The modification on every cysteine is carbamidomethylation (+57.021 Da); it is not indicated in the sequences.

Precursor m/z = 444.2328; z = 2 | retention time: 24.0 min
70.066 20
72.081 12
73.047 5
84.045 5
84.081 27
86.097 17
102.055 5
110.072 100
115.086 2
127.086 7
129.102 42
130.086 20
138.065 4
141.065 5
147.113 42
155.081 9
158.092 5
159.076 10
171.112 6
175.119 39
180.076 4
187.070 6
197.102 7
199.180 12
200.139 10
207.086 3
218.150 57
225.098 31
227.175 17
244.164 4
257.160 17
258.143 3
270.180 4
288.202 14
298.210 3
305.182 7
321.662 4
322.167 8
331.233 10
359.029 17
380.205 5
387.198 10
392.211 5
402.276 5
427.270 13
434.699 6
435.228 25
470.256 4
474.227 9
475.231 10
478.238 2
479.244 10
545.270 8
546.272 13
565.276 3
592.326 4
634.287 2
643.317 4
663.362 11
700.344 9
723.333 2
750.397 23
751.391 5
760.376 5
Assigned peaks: 147.113 [y1 +K], 218.150 [y2 +A], 305.182 [y3 +S], 392.211 [y4 +S], 479.244 [y5 +S], 592.326 [y6 +L], 663.362 [y7 +A], 750.397 [y8 +S], 225.098 [b2 +HS], 129.102 [y1-H2O], 130.086 [y1-NH3], 200.139 [y2-H2O], 207.086 [b2-H2O], 478.238 [b5-H2O], 565.276 [b6-H2O], 723.333 [b8-H2O], 197.102 [a2], 435.228 [prec-H2O^2+], 141.065 [internal SA-H2O], 159.076 [internal SA], 84.081 [imm(K-NH3)], 86.097 [imm(L/I)], 110.072 [imm(H)]
Best candidate: HSALSSSAK [confident]
Modified residues: none
Elemental formula: C36H62N12O14
Calculated monoisotopic mass: 886.4508 Da
Explained intensity: 57%
Cleavages seen: 8 of 8
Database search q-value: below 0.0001

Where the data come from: The study covers Macaca mulatta and Rattus norvegicus. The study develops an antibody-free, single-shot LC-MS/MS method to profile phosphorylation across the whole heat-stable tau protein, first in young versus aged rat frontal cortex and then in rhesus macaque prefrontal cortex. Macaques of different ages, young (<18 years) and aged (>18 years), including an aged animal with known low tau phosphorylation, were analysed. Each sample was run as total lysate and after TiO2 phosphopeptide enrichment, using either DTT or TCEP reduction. Conditions of this sample: material: dorsolateral prefrontal cortex; time: 19.5 years of age; age group: aged, low tau phosphorylation; extract: heat-stable fraction, total lysate (unenriched). The digest was prepared with trypsin. Measured on Q Exactive.